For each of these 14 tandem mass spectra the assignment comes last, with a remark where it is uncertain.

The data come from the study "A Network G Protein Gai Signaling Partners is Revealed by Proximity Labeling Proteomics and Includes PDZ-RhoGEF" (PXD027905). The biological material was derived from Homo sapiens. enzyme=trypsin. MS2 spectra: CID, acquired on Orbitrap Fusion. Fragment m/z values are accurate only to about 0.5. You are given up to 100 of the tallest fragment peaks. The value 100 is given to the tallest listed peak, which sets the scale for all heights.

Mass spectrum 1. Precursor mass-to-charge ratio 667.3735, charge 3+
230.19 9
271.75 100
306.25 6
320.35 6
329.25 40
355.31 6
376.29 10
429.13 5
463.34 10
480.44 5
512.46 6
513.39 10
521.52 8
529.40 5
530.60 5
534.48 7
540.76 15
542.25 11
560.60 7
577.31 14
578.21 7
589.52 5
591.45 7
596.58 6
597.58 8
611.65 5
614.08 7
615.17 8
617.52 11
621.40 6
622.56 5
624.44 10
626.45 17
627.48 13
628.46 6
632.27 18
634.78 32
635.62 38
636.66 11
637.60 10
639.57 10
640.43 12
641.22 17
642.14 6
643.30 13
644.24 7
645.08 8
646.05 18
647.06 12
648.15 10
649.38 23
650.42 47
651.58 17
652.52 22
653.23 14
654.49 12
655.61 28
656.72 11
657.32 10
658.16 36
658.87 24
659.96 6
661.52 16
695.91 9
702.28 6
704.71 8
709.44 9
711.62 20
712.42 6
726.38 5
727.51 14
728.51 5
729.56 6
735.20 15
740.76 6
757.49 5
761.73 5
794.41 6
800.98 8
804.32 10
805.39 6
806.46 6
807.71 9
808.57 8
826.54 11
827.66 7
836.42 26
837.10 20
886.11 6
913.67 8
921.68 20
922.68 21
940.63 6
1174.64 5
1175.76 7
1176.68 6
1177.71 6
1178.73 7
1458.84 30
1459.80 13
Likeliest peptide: [TMT6plex]-GLLLTVNTSSQN[Deamidated]GRPGR (99%)
Monoisotopic mass: 1999.1013 Da
Share of listed intensity explained: 31%
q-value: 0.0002
Protein's organism: Homo sapiens
Residues the ladder does not order: G1-L2, S9-Q11, G13-R14, P15-G16
Annotated peaks:
271.75,y5(2+)
329.25,y3
480.44,y9(2+)
512.46,b8-18(2+)
513.39,b3
521.52,b8(2+)
542.25,y5
626.45,b4
640.43,y6-17
657.32,y6
661.52,parent-18(3+)
709.44,b5-18
727.51,b5
728.51,b5 iso1
800.98,y15(2+)
826.54,b6
827.66,b6 iso1
836.42,b14(2+)
913.67,b16(2+)
922.68,b7-18
940.63,b7
1174.64,y11
1458.84,b12
1459.80,b12 iso1

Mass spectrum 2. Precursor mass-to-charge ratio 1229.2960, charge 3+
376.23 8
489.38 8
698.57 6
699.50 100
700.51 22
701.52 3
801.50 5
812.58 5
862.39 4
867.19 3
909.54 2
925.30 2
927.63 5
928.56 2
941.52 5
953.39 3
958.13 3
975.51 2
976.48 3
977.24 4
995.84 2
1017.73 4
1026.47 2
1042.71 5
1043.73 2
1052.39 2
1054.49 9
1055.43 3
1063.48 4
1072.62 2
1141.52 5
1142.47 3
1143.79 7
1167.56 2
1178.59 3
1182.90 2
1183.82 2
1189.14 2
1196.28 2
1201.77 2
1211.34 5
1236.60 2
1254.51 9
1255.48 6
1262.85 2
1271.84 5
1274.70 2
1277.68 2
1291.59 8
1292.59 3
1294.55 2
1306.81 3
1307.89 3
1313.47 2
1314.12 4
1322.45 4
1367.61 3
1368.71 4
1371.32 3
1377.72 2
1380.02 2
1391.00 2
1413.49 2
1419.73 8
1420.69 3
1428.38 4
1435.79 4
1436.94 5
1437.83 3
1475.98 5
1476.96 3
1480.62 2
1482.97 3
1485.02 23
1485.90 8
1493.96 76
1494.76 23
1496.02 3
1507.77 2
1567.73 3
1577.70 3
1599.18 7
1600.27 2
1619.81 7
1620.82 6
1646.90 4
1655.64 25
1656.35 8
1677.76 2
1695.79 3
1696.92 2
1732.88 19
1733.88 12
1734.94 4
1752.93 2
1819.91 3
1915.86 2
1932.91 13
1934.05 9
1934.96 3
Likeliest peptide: [TMT6plex]-ETADSENSDIQSLLSLTSEEYTDDIPLLK[TMT6plex] as its M+1 isotope (95%)
Monoisotopic mass: 3683.8559 Da
Share of listed intensity explained: 65%
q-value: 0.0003
Protein's organism: Homo sapiens
Residues the ladder does not order: E1-E6, S12-L13, T17-E19, P26-L27
Annotated peaks:
376.23,y1
489.38,y2
699.50,y4
700.51,y4 iso1
812.58,y5
862.39,b6
927.63,y6
928.56,y6 iso1
976.48,b7
977.24,y15(2+)
1042.71,y7
1043.73,y7 iso1
1063.48,b8
1143.79,y8
1178.59,b9
1254.51,y20(2+)
1291.59,b10
1292.59,b10 iso1
1306.81,y9
1307.89,y9 iso1
1419.73,b11
1420.69,b11 iso1
1435.79,y10
1485.02,b25-18(2+)
1493.96,b25(2+)
1619.81,b13
1620.82,b13 iso1
1655.64,b28(2+)
1732.88,b14
1733.88,b14 iso1
1752.93,y13
1819.91,b15
1932.91,b16
1934.05,b16 iso1

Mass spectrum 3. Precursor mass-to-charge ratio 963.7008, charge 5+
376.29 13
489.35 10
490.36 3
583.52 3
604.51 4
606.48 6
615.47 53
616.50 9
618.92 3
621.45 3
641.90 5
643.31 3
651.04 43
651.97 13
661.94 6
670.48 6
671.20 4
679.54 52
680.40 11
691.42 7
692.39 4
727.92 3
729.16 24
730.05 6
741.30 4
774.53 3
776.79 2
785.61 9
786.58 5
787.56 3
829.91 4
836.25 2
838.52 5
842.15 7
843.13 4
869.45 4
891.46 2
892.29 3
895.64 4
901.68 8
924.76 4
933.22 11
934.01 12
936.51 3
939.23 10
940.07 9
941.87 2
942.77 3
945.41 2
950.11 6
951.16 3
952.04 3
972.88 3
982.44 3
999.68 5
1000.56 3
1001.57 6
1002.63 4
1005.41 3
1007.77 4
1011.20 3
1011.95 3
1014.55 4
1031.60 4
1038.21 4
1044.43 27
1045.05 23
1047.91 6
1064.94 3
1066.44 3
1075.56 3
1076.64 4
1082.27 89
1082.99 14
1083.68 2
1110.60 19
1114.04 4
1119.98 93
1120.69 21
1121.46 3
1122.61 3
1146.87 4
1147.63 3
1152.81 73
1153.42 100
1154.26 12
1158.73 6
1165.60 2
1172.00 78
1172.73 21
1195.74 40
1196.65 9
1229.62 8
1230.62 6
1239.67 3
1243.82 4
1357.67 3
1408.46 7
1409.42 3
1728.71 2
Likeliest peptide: [TMT6plex]-GDQIGSYFGSVLC[Carbamidomethyl]SVDVDK[TMT6plex]DTITDVLLVGAPMYM[Oxidation]SDLK[TMT6plex] as its M+2 isotope (98%)
Monoisotopic mass: 4811.4568 Da
Share of listed intensity explained: 25%
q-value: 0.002
Protein's organism: Homo sapiens
Residues the ladder does not order: G1-I4, G5-L12, C13-V17, D18-K19, D20-I22, T23-L26, P31-M32
Annotated peaks:
376.29,y1
489.35,y2
490.36,y2 iso1
604.51,y3
615.47,y8(2+)
643.31,b4
651.04,y9(2+)
679.54,y10(2+)
691.42,y4
729.16,y11(2+)
785.61,y12(2+)
838.52,y5
934.01,y21(3+)
1001.57,y6
1002.63,y6 iso1
1120.69,y26(3+)
1229.62,y8
1230.62,y8 iso1
1243.82,b19(2+)
1357.67,y10
1408.46,b22(2+)

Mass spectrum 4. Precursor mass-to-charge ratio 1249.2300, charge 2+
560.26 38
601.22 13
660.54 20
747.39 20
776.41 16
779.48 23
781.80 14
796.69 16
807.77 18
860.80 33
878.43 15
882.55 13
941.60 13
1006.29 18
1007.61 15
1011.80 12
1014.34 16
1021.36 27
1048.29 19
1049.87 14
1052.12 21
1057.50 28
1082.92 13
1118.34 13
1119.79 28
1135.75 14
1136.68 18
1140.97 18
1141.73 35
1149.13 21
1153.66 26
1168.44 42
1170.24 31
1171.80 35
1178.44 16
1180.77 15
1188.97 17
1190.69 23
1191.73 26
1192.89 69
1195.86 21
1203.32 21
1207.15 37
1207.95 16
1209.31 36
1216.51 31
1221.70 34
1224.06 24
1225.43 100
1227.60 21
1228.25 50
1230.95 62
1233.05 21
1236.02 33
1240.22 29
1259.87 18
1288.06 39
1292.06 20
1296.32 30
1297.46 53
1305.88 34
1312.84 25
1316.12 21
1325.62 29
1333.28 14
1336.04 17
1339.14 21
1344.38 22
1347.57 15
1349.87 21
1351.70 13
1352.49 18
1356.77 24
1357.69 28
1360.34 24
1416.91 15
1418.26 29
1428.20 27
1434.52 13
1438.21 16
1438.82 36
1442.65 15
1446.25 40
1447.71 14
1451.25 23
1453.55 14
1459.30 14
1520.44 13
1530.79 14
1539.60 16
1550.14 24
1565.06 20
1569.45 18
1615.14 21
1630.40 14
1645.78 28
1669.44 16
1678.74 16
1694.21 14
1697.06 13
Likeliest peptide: [TMT6plex]-VLGTFLFGAAVSQSLTDLAK[TMT6plex] as its M+1 isotope (40%); alternatively none of these (60%)
Annotated peaks:
560.26,y3
860.80,b6
1007.61,b7
1135.75,b9
1191.73,y9
1305.88,b11

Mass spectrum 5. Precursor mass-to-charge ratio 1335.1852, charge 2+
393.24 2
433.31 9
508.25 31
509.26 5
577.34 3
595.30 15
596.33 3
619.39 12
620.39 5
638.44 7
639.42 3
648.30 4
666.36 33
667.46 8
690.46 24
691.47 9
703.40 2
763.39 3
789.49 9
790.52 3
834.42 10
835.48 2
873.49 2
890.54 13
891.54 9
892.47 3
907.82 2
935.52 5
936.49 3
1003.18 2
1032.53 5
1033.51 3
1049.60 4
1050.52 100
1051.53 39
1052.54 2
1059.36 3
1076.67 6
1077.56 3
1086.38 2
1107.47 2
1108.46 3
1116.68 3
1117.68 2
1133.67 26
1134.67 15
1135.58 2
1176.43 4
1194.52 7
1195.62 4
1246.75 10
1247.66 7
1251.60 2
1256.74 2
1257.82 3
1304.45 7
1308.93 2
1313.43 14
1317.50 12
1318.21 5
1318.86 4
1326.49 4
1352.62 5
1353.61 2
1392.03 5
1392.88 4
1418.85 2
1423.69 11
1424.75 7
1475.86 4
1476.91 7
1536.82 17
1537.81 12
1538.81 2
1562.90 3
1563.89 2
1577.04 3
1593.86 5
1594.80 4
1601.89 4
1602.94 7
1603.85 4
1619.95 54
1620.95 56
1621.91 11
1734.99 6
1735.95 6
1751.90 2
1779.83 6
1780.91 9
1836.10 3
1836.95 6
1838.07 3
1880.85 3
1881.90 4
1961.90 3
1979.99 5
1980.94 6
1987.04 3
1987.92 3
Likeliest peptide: unassigned

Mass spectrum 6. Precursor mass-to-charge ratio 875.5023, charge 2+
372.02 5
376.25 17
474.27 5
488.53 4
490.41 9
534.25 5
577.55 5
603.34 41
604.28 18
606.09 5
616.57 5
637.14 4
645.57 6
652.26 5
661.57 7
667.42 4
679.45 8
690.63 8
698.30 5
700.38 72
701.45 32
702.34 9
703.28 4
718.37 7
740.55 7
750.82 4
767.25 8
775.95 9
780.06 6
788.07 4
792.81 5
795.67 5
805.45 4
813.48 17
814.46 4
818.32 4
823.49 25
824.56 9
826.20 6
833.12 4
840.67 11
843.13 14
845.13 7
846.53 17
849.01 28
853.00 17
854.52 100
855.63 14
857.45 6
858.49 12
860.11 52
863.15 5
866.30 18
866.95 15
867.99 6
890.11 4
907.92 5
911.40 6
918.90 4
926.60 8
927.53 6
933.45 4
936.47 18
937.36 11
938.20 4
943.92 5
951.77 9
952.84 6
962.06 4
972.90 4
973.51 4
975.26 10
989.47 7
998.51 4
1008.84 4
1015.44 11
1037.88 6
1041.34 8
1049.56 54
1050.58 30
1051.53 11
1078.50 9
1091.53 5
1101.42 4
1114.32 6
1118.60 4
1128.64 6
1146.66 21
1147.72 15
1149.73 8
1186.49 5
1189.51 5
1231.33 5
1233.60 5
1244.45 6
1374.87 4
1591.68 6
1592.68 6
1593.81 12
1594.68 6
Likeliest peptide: [TMT6plex]-GNSDGYIIPINK[TMT6plex] as its M+1 isotope (99%)
Monoisotopic mass: 1747.9874 Da
Share of listed intensity explained: 36%
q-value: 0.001
Protein's organism: Homo sapiens
Residues the ladder does not order: G1-Y6, P9-I10
Annotated peaks:
376.25,y1
490.41,y2
603.34,y3 or b4
700.38,y4
701.45,y4 iso1
805.45,b6-18
813.48,y5
814.46,y5 iso1
823.49,b6
824.56,b6 iso1
866.30,parent-18(2+)
926.60,y6
927.53,y6 iso1
936.47,b7
937.36,b7 iso1
1049.56,b8
1050.58,b8 iso1
1118.60,a9
1146.66,y8 or b9

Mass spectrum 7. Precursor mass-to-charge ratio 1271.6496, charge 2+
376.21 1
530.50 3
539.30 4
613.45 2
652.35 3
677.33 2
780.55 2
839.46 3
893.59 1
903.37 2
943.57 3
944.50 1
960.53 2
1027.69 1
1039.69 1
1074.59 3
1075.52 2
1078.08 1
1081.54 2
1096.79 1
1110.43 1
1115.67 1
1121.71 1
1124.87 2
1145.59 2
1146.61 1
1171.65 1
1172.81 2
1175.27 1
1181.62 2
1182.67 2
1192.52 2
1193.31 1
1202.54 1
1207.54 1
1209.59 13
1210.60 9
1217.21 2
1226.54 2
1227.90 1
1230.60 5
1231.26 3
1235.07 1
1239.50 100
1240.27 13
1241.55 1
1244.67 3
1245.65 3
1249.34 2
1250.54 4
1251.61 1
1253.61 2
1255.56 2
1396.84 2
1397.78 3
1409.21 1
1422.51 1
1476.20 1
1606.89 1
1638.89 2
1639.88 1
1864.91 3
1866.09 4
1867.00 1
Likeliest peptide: [TMT6plex]-ATQM[Oxidation]PEGGQGAPPMYQLYK[TMT6plex] as its M+1 isotope (90%)
Monoisotopic mass: 2540.2809 Da
Share of listed intensity explained: 15%
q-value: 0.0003
Protein's organism: Homo sapiens
Residues the ladder does not order: A1-M4, P5-E6, G8-Q9, A11-P12, Y15-Q16
Annotated peaks:
376.21,y1
539.30,y2
652.35,y3
677.33,b4
903.37,b6
943.57,y5
944.50,y5 iso1
960.53,b7
1074.59,y6
1075.52,y6 iso1
1145.59,b9
1146.61,b9 iso1
1171.65,y7
1202.54,b10
1250.54,y8-18
1864.91,y15

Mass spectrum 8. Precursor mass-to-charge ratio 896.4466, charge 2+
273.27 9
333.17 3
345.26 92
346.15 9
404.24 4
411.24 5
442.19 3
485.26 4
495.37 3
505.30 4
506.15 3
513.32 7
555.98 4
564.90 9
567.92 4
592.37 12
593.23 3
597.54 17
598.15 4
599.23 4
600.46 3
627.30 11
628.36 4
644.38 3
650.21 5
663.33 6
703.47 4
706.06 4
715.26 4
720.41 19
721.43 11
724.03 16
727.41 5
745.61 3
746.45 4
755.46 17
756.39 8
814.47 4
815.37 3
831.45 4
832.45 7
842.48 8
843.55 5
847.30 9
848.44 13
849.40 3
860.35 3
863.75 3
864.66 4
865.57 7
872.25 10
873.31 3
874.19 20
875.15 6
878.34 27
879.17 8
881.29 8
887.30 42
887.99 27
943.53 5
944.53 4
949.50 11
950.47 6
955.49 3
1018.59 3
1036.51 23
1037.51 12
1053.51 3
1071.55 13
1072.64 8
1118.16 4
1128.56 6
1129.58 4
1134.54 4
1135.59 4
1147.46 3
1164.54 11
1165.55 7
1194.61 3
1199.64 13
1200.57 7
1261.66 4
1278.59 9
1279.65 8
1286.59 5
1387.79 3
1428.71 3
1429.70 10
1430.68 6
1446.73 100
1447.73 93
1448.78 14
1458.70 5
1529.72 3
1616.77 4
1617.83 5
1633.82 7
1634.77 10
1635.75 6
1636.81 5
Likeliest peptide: [TMT6plex]-DPANQSTQGASTAASR as its M+1 isotope (99%)
Monoisotopic mass: 1789.8758 Da
Share of listed intensity explained: 69%
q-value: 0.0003
Protein's organism: Homo sapiens
Residues the ladder does not order: none
Annotated peaks:
333.17,y3
345.26,b1
404.24,y4
442.19,b2
485.26,a3
495.37,b3-18
505.30,y5
513.32,b3
592.37,y6
593.23,y6 iso1
627.30,b4
628.36,b4 iso1
663.33,y7
720.41,y8
721.43,y8 iso1
724.03,y15(2+)
727.41,a5
755.46,b5
756.39,b5 iso1
814.47,a6
831.45,y9-17
842.48,b6
843.55,b6 iso1
848.44,y9
849.40,y9 iso1
887.30,parent-18(2+)
943.53,b7
944.53,b7 iso1
949.50,y10
950.47,y10 iso1
1018.59,y11-18
1036.51,y11
1037.51,y11 iso1
1053.51,b8-18
1071.55,b8
1072.64,b8 iso1
1128.56,b9
1129.58,b9 iso1
1164.54,y12
1165.55,y12 iso1
1199.64,b10
1200.57,b10 iso1
1261.66,y13-17
1278.59,y13
1279.65,y13 iso1
1286.59,b11
1387.79,b12
1428.71,y15-18
1429.70,y15-17
1430.68,y15-17 iso1
1446.73,y15
1447.73,y15 iso1
1458.70,b13
1529.72,b14
1616.77,b15

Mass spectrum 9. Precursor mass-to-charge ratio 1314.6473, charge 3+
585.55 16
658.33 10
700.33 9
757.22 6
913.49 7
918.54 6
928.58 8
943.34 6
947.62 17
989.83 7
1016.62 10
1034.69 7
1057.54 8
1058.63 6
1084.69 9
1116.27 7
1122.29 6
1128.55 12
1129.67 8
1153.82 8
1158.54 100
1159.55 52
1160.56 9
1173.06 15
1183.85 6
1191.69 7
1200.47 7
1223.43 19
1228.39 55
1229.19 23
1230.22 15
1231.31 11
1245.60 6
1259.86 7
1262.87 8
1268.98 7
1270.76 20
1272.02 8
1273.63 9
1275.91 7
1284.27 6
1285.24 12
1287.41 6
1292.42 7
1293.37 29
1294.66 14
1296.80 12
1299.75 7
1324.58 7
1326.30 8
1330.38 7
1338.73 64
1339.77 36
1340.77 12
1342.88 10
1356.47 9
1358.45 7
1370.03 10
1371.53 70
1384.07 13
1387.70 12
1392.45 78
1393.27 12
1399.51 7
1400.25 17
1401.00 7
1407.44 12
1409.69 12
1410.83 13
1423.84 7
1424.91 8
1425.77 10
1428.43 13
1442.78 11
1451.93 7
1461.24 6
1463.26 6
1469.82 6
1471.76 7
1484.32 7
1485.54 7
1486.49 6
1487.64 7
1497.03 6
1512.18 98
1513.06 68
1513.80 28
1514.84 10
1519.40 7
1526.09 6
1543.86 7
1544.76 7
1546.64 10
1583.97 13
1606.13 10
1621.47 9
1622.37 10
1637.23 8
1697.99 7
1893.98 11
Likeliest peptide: [TMT6plex]-AEPMPSASSAPPASSLYSSPVNSSAPLAEDIDPELAR as its M+1 isotope (85%); alternatively none of these (15%)
Monoisotopic mass: 3939.9251 Da
Share of listed intensity explained: 41%
Protein's organism: Homo sapiens
Residues the ladder does not order: A1-M4, P5-A7, S8-A10, P11-A13, P20-V21, P26-L27, D30-I31, P33-R37
Annotated peaks:
585.55,y5
658.33,b4
700.33,y6
913.49,b7
928.58,y8
947.62,y18(2+)
1034.69,y20(2+)
1057.54,y9
1058.63,y9 iso1
1116.27,y21(2+)
1128.55,y10
1129.67,y10 iso1
1158.54,b10
1159.55,b10 iso1
1173.06,y22(2+)
1223.43,b23(2+)
1259.86,y24(2+)
1293.37,b25-18(2+)
1338.73,y12
1339.77,y12 iso1
1392.45,y27(2+)
1407.44,b27(2+)
1409.69,y13
1423.84,b13
1424.91,b13 iso1
1442.78,b28(2+)
1497.03,y14
1583.97,y15
1621.47,b31(2+)
1697.99,y16
1893.98,y18

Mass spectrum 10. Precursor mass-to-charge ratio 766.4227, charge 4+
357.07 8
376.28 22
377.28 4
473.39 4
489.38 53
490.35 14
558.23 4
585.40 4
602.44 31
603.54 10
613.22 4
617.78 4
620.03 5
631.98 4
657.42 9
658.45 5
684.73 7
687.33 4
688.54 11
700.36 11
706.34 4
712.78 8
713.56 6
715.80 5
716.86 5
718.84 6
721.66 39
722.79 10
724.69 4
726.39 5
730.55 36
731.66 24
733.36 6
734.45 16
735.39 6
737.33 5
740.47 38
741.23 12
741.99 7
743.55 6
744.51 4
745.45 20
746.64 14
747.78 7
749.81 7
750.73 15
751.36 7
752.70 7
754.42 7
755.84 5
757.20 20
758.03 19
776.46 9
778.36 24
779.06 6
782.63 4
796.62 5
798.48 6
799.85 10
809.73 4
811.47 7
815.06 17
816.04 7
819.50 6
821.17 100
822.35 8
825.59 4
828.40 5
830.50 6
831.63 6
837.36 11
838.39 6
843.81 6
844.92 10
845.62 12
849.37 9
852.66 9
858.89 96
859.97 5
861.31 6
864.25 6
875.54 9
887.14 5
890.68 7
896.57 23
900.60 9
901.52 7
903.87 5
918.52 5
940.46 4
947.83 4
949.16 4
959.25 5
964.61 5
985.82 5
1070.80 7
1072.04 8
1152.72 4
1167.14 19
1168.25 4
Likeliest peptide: [TMT6plex]-LISNPTNFNHIAHM[Oxidation]GPGDGIQILK[TMT6plex] as its M+1 isotope (95%)
Monoisotopic mass: 3060.6585 Da
Share of listed intensity explained: 45%
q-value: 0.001
Protein's organism: Homo sapiens
Residues the ladder does not order: L1-N4, T6-A12, M14-D18
Annotated peaks:
376.28,y1
377.28,y1 iso1
489.38,y2
490.35,y2 iso1
602.44,y3
603.54,y3 iso1
657.42,b4
658.45,b4 iso1
721.66,b18(3+)
730.55,y4
740.47,b19(3+)
754.42,b5
776.46,b12(2+)
778.36,b20(3+)
821.17,b21(3+)
844.92,b13(2+)
858.89,b22(3+)
900.60,y6

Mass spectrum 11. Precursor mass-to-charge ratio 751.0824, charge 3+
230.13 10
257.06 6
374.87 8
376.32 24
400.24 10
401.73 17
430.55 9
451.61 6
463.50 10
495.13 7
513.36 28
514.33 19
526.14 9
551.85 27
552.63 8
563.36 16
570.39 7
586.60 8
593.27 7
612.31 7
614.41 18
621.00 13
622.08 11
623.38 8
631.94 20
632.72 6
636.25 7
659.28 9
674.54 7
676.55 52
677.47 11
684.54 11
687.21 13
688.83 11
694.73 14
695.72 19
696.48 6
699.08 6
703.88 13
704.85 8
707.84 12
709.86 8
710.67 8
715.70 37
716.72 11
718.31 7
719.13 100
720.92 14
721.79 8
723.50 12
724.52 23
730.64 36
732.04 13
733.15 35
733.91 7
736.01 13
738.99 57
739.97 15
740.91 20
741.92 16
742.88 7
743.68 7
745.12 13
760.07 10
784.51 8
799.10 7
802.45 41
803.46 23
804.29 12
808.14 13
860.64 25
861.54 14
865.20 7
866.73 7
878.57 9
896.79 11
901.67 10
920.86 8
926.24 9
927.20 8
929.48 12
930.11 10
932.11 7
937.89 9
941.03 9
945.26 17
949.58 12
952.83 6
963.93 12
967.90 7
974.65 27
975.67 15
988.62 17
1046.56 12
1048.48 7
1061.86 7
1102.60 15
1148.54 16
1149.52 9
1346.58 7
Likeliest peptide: [TMT6plex]-AVYLALNQC[Carbamidomethyl]SVSTTHK[TMT6plex] as its M+1 isotope (99%)
Monoisotopic mass: 2249.2244 Da
Share of listed intensity explained: 32%
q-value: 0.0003
Protein's organism: Homo sapiens
Residues the ladder does not order: A1-V2, A5-N7, S12-T13
Annotated peaks:
376.32,y1
400.24,b2
513.36,y2
551.85,b8(2+)
563.36,b3
614.41,y3
631.94,b9(2+)
676.55,b4
677.47,b4 iso1
715.70,y4 or b11-18(2+)
745.12,parent-18(3+)
784.51,y5-18
802.45,y5
803.46,y5 iso1
860.64,b6 or b14-18(2+)
901.67,y6
926.24,y14(2+)
974.65,b7
988.62,y7
1102.60,b8
1148.54,y8
1149.52,y8 iso1

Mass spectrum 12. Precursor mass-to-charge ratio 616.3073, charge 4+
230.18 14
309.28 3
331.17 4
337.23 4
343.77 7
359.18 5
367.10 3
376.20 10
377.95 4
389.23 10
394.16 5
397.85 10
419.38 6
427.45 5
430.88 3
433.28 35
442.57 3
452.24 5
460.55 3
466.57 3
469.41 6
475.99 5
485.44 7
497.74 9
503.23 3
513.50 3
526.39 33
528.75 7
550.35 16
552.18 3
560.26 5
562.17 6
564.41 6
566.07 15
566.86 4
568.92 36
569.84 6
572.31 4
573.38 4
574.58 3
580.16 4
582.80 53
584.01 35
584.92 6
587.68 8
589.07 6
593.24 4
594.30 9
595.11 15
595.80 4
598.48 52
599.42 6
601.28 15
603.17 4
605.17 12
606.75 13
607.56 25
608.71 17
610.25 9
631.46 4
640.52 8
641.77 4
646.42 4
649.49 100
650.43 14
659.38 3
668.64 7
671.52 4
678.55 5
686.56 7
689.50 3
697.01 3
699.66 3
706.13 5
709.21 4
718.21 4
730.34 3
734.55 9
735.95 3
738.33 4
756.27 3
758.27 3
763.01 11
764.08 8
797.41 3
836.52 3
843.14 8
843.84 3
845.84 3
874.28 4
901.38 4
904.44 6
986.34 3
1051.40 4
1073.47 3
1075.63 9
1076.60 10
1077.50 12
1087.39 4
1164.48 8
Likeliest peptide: [TMT6plex]-HSYC[Carbamidomethyl]C[Carbamidomethyl]GGLPTESPHSSVK[TMT6plex] as its M+1 isotope (99%)
Monoisotopic mass: 2460.1932 Da
Share of listed intensity explained: 36%
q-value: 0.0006
Protein's organism: Homo sapiens
Residues the ladder does not order: S2-C4, E11-H14, S15-V17
Annotated peaks:
367.10,b1
376.20,y1
389.23,b4(2+)
433.28,y10(3+)
497.74,b6(2+)
526.39,b7(2+)
550.35,y8(2+)
582.80,b8(2+)
601.28,y9(2+)
605.17,b14(3+)
649.49,y4 or y10(2+)
734.55,y12(2+)
763.01,y13(2+)
843.14,y14(2+)
1051.40,b7
1164.48,b8

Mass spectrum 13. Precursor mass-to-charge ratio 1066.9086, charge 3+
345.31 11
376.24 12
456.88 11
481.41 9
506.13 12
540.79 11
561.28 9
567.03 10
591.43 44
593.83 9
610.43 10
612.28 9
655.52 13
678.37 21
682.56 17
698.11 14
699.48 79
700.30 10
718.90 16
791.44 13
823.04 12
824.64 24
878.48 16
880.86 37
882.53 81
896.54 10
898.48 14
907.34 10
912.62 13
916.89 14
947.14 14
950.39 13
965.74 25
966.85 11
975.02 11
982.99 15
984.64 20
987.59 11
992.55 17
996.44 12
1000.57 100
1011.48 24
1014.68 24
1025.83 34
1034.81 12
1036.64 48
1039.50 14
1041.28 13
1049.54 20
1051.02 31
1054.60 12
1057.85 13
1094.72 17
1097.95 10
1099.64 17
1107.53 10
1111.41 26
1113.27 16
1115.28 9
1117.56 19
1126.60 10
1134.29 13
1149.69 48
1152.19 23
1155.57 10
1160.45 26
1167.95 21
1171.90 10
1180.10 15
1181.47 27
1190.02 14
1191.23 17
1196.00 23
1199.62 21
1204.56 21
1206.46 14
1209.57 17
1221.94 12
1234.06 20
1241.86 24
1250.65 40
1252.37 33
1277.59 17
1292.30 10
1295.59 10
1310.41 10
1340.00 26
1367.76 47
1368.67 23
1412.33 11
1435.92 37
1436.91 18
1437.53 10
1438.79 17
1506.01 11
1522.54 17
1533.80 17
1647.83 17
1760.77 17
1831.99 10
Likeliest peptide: [TMT6plex]-RTPN[Deamidated]NVVSTPAPSPDASQLASSLSSQK[TMT6plex] (50%); alternatively [TMT6plex]-RTPNN[Deamidated]VVSTPAPSPDASQLASSLSSQK[TMT6plex] (35%); alternatively [TMT6plex]-R[Deamidated]TPNNVVSTPAPSPDASQLASSLSSQK[TMT6plex] (5%)
Protein's organism: Homo sapiens
Annotated peaks (top candidate):
376.24,y1
456.88,b6(2+)
591.43,y3
678.37,y4
699.48,b4
700.30,b4 iso1
791.44,y5
824.64,y14(2+)
878.48,y6
882.53,b15(2+)
912.62,b6
916.89,y16(2+)
965.74,y7
966.85,y7 iso1
1000.57,y18(2+)
1025.83,b18(2+)
1036.64,y8
1051.02,y19(2+)
1094.72,y20(2+)
1117.56,b20(2+)
1149.69,y9
1152.19,b21-18(2+)
1199.62,b9
1250.65,y23(2+)
1252.37,b23-18(2+)
1367.76,b11
1368.67,b11 iso1
1412.33,b26(2+)
1435.92,y12
1436.91,y12 iso1
1647.83,y14
1831.99,y16

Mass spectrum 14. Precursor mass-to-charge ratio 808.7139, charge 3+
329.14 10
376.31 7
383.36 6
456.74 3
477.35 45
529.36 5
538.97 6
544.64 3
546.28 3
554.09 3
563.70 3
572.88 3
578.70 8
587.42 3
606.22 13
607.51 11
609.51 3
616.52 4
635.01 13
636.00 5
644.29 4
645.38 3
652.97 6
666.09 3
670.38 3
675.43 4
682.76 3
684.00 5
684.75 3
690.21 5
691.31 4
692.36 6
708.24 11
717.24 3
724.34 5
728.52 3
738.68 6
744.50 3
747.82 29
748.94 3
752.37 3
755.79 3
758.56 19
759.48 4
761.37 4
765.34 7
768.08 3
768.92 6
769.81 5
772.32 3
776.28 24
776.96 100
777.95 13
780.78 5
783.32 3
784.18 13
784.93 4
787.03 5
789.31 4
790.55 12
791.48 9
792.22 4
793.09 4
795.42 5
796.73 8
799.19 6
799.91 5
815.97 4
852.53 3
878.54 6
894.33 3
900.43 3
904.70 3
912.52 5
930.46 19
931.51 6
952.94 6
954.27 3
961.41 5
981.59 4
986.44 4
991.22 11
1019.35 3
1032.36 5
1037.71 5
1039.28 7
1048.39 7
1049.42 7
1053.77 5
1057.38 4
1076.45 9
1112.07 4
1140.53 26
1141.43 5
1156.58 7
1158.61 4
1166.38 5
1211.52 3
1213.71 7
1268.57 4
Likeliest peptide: [TMT6plex]-LEHSSFPEGPGPGSGDEAN[Deamidated]GPR (95%)
Monoisotopic mass: 2423.1192 Da
Share of listed intensity explained: 19%
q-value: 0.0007
Protein's organism: Homo sapiens
Residues the ladder does not order: L1-S5, P7-E8, P10-G11, P12-D16, E17-A18, G20-R22
Annotated peaks:
329.14,y3
606.22,y13(2+)
607.51,b9(2+)
635.01,y14(2+)
644.29,y6
747.82,y16(2+)
783.32,b5
930.46,b6
931.51,b6 iso1
991.22,b18(2+)
1057.38,y11
1156.58,b8
1211.52,y13
1213.71,b9
1268.57,y14